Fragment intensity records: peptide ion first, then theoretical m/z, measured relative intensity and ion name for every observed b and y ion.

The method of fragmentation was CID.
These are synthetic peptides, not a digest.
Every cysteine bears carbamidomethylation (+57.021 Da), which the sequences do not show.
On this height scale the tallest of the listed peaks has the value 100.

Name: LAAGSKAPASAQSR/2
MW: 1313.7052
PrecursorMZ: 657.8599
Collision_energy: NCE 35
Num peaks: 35
185.128 1 b2
256.166 1 b3
262.151 1 y2
300.179 1 b7(2+)
313.187 1 b4
358.688 1 y7(2+)
384.224 1 b9(2+)
390.210 1 y3
394.206 1 y8(2+)
400.219 4 b5
458.254 3 y9(2+)
461.247 2 y4
463.259 1 b11(2+)
501.770 3 y10(2+)
528.314 10 b6
530.281 7 y11(2+)
548.279 4 y5
565.799 24 y12(2+)
570.804 1 b13(2+)
599.351 30 b7
601.318 11 y13(2+)
619.316 2 y6
696.404 1 b8
716.369 100 y7
767.441 1 b9
787.406 59 y8
854.473 1 b10
915.501 12 y9
925.510 1 b11
1002.533 3 y10
1053.569 1 b12
1059.554 3 y11
1130.591 2 y12
1140.601 1 b13
1201.628 1 y13

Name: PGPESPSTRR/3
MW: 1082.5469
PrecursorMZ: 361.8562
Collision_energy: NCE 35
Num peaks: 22
155.081 8 b2
166.114 1 y2(2+)
175.119 2 y1
216.638 1 y3(2+)
252.134 1 b3
260.154 1 y4(2+)
308.680 2 y5(2+)
331.220 1 y2
352.196 35 y6(2+)
381.177 4 b4
416.717 4 y7(2+)
432.268 1 y3
455.225 2 b9(2+)
465.244 91 y8(2+)
468.209 1 b5
493.754 100 y9(2+)
519.300 1 y4
616.353 1 y5
652.294 1 b7
703.385 1 y6
753.341 1 b8
832.427 1 y7

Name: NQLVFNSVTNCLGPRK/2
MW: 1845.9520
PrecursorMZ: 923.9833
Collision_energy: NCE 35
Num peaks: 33
356.193 42 b3
400.267 6 y3
455.261 16 b4
457.288 22 y4
473.250 7 y8(2+)
566.301 3 y10(2+)
570.372 13 y5
602.330 7 b5
623.322 7 y11(2+)
696.856 15 y12(2+)
716.373 8 b6
730.403 19 y6
746.390 22 y13(2+)
802.932 55 y14(2+)
803.405 55 b7
844.446 33 y7
850.930 9 b15(2+)
866.962 18 y15(2+)
902.473 19 b8
945.493 61 y8
1003.521 5 b9
1044.562 25 y9
1117.564 7 b10
1131.594 48 y10
1245.637 66 y11
1277.594 4 b11
1390.678 4 b12
1392.705 100 y12
1447.700 2 b13
1491.774 37 y13
1544.753 4 b14
1604.858 11 y14
1700.854 2 b15

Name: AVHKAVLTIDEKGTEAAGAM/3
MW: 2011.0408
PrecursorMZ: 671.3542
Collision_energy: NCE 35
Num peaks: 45
221.095 1 y2
254.156 1 b5(2+)
278.117 3 y3
303.690 1 b6(2+)
308.172 1 b3
349.154 2 y4
360.232 1 b7(2+)
410.756 1 b8(2+)
418.203 1 y9(2+)
420.191 2 y5
436.267 1 b4
467.298 4 b9(2+)
482.724 1 y10(2+)
507.304 1 b5
524.811 3 b10(2+)
540.237 2 y11(2+)
549.234 2 y6
589.332 3 b11(2+)
596.779 2 y12(2+)
606.372 2 b6
647.303 1 y13(2+)
650.281 1 y7
653.380 6 b12(2+)
681.891 1 b13(2+)
703.845 1 y14(2+)
707.303 2 y8
719.456 2 b7
732.414 7 b14(2+)
753.379 1 y15(2+)
788.898 1 y16(2+)
796.936 16 b15(2+)
820.504 1 b8
832.454 19 b16(2+)
835.398 1 y9
852.945 1 y17(2+)
867.973 50 b17(2+)
896.484 51 b18(2+)
921.475 1 y18(2+)
932.002 100 b19(2+)
964.440 1 y10
1048.615 1 b10
1079.467 2 y11
1177.658 1 b11
1192.551 1 y12
1293.599 1 y13

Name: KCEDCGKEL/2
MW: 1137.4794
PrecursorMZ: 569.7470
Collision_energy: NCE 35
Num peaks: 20
261.145 5 y2
289.133 5 b2
347.120 1 b5(2+)
361.163 1 y6(2+)
375.631 2 b6(2+)
389.239 4 y3
418.175 7 b3
439.678 7 b7(2+)
446.261 8 y4
504.200 100 b8(2+)
505.700 4 y8(2+)
533.202 68 b4
606.292 58 y5
693.233 11 b5
721.319 6 y6
750.255 23 b6
850.361 12 y7
878.349 60 b7
1007.392 1 b8
1010.392 48 y8

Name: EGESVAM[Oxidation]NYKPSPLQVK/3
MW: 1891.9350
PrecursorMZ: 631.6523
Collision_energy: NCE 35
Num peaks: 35
187.071 1 b2
244.166 1 y4(2+)
246.181 1 y2
292.692 1 y5(2+)
316.114 1 b3
336.208 1 y6(2+)
374.240 1 y3
403.146 1 b4
448.782 3 y8(2+)
487.324 1 y4
502.214 2 b5
530.313 2 y9(2+)
573.251 1 b6
584.377 2 y5
587.335 4 y10(2+)
611.774 1 b11(2+)
655.290 1 b12(2+)
660.853 19 y11(2+)
671.409 1 y6
696.371 100 y12(2+)
720.287 1 b7
745.905 20 y13(2+)
760.359 1 b14(2+)
768.461 17 y7
789.421 24 y14(2+)
824.388 1 b15(2+)
834.330 1 b8
853.943 3 y15(2+)
882.453 1 y16(2+)
896.556 1 y8
997.393 1 b9
1059.620 1 y9
1125.488 1 b10
1173.663 1 y10
1519.710 1 b14

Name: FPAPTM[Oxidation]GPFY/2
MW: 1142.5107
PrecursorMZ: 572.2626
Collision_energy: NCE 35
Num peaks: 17
182.081 17 y1
245.128 2 b2
316.166 8 b3
329.150 2 y2
413.218 1 b4
426.202 5 y3
483.224 11 y4
514.266 29 b5
630.259 29 y5
661.301 13 b6
718.323 6 b7
731.307 1 y6
815.376 3 b8
828.360 13 y7
899.397 1 y8
962.444 100 b9
996.450 1 y9

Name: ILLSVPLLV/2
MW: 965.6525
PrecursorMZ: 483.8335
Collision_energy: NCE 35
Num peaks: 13
227.175 37 b2
231.170 2 y2
340.259 10 b3
344.254 9 y3
441.307 20 y4
526.360 1 b5
540.376 4 y5
623.413 2 b6
627.408 1 y6
736.497 5 b7
740.492 100 y7
849.581 17 b8
853.576 4 y8